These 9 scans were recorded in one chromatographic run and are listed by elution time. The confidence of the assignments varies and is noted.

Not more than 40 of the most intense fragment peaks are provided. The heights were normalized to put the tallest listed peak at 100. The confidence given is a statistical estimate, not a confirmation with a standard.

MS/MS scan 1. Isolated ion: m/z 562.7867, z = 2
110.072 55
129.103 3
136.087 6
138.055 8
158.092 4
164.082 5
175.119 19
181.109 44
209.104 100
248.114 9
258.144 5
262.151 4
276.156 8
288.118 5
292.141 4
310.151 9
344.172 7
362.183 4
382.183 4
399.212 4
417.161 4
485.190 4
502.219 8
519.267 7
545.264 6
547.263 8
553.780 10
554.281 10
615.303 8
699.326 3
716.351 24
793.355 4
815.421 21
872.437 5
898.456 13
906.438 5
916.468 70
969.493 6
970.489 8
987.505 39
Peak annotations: 110.07 Imm-H | 158.09 y1-17 | 175.12 y1 | 181.11 a2 | 209.10 b2 | 262.15 y2 | 292.14 b3-18 | 310.15 b3 | 382.18 y3-17 | 399.21 y3 | 485.19 y4-17 | 502.22 y4 | 553.78 prec-18^2 | 554.28 prec-18^2 M+1 | 615.30 y5 | 699.33 y6-17 | 716.35 y6 | 815.42 y7 | 898.46 y8-18 | 916.47 y8 | 969.49 y9-18 | 987.51 y9
Sequence: HATVTICHSR
Match confidence: 0.99

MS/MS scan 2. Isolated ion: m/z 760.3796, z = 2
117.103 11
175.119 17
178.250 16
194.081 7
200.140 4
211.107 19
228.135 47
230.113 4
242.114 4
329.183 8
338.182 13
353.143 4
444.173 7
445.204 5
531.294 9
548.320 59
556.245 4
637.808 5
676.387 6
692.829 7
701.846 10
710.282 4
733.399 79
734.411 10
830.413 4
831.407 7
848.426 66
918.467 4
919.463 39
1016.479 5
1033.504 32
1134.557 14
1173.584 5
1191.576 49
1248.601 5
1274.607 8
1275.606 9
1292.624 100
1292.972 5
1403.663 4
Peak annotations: 175.12 y1 | 200.14 a2 | 211.11 b2-17 | 228.14 b2 | 230.11 int. QT | 329.18 b3 | 338.18 y2 | 531.29 y4-17 | 548.32 y4 | 637.81 y12-18^2 | 701.85 y13-18^2 | 733.40 y6 | 831.41 y7-17 | 848.43 y7 | 919.46 y8 | 1016.48 y9-17 | 1033.50 y9 | 1134.56 y10 | 1191.58 y11 | 1274.61 y12-18 | 1275.61 y12-17 | 1292.62 y12 | 1403.66 y13-17
Sequence: VQTGTNAN[+0.9840]GQPIYR
Match confidence: 0.99

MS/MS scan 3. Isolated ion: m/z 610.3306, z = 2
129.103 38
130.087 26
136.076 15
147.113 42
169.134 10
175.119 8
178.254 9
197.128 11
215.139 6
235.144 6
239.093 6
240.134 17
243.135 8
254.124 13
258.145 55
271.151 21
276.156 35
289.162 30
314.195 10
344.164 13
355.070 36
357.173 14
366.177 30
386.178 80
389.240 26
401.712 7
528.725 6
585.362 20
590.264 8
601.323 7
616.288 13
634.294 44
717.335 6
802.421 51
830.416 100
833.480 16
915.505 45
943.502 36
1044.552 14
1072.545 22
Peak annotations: 129.10 y1-18 | 130.09 y1-17 | 147.11 y1 | 169.13 int. PV-28 | 197.13 int. PV | 215.14 int. IE-28 | 243.14 int. IE | 254.12 b2-17 | 258.15 y2-18 | 271.15 b2 | 276.16 y2 | 357.17 b6-18^2 | 366.18 b6^2 | 386.18 b3 | 389.24 y3 | 585.36 y5 | 616.29 b5-18 | 634.29 b5 | 802.42 a7 | 830.42 b7 | 833.48 y7 | 915.51 a8 | 943.50 b8 | 1044.55 a9 | 1072.55 b9
Sequence: NRDFTPVIEK picked at isotope +1
Match confidence: 0.99

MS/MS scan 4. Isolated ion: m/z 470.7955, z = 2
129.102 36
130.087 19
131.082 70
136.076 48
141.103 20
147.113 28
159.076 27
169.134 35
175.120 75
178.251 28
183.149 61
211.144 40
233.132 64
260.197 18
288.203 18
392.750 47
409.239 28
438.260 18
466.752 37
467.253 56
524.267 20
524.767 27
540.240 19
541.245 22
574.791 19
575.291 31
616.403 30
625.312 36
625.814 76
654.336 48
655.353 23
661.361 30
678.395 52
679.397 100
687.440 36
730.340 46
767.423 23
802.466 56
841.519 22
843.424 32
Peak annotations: 129.10 a2 | 130.09 y1-17 | 147.11 y1 | 260.20 y2 | 392.75 y8^2 | 616.40 y6 | 687.44 y7 | 841.52 y9
Sequence: VGPAGVVTLK
Match confidence: 0.99

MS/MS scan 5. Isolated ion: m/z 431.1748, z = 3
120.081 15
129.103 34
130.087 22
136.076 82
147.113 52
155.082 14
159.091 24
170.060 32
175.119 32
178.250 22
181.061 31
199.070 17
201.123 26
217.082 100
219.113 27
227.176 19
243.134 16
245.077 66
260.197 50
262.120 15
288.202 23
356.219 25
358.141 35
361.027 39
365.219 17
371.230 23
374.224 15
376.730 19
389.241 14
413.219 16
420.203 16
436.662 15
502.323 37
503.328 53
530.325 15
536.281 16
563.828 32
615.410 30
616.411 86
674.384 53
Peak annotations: none made
Sequence: not identified

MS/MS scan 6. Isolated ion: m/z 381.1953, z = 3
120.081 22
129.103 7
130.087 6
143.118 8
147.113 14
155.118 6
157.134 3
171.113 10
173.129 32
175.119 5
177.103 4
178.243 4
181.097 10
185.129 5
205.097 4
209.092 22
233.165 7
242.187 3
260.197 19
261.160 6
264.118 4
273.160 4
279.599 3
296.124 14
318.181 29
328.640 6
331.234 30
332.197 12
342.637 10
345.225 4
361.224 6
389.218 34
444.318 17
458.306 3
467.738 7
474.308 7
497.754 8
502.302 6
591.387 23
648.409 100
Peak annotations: 120.08 Imm-F | 175.12 y1 | 177.10 a2 | 205.10 b2 | 345.23 y3 | 458.31 y4 | 497.75 y10^2
Sequence: FGVAAAELAVR with a calcium ion in place of two protons (+37.947 Da); the site is not settled
Match confidence: 0.40

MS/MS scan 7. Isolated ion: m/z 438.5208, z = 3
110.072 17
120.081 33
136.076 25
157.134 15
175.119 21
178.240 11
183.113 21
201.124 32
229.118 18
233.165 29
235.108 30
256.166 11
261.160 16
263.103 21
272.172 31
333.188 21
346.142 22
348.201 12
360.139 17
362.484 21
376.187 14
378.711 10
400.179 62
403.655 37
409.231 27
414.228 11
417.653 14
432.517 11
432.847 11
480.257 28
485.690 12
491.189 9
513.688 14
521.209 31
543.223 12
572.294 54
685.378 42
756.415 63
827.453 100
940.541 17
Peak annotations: 120.08 Imm-F | 136.08 Imm-Y | 175.12 y1 | 201.12 a2 | 229.12 b2 | 333.19 y3 | 362.48 y9^3 | 400.18 y10^3 | 432.52 prec-18^3 | 432.85 prec-17^3 | 480.26 y4 | 543.22 y9^2
Sequence: DLAYFGEFGTR + a calcium ion in place of two protons (+37.947 Da) (site open)
Match confidence: 0.40

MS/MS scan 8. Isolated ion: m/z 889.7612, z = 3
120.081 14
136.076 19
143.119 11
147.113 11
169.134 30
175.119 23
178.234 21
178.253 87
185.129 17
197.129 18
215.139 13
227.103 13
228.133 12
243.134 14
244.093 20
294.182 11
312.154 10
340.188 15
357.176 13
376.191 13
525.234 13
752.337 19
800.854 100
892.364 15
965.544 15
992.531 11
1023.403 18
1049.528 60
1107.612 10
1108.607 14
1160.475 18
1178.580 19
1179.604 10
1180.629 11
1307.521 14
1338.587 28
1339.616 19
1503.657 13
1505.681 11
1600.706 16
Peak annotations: 120.08 Imm-F | 143.12 a2 | 175.12 y1 | 244.09 int. GEG | 294.18 int. PPV | 357.18 b4 | 376.19 y3 | 525.23 b6-17 | 752.34 y13^2 | 800.85 y14^2 | 1023.40 y9 | 1160.48 y10 | 1307.52 y11 | 1503.66 y13 | 1600.71 y14
Sequence: LGEGANIEIGLPPVFHM[+15.9949]GSC[+57.0215]VD[-18.0106]NSR
Match confidence: 0.20
Other candidates: LGEGANIEIGLPPVFHM[+15.9949]GS[-18.0106]C[+57.0215]VDNSR 0.15
The fragments leave the site open.

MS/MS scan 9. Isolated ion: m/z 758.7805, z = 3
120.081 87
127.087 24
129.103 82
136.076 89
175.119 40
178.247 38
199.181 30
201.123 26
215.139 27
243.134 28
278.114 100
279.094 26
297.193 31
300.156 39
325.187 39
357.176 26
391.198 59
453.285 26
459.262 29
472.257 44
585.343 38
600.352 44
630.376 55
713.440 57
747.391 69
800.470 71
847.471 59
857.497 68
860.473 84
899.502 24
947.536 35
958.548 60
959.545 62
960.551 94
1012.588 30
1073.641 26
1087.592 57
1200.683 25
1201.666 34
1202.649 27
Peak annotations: 175.12 y1 | 300.16 int. EGI | 630.38 y5 | 800.47 y7 | 847.47 b8 | 857.50 y8 | 958.55 y9 | 959.55 y9 M+1 | 960.55 b9 | 1073.64 b10 | 1087.59 y10 | 1200.68 y11
Sequence: LHLVTPEGILLETGGIGWLVR picked at isotope +1
Match confidence: 0.90

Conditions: The sample was obtained from Moorella thermoacetica ATCC 39073. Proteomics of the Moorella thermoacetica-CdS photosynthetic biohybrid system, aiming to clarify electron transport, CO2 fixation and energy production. Proteins extracted with 1% SDS and 8 M urea, sonicated, trypsin digested, C18 spin column cleanup; EASY-nano-LC 1200 coupled to Orbitrap Fusion Lumos, DDA, label-free. Digestion of the proteins employed trypsin. Run on Orbitrap Fusion Lumos, fragmented with HCD.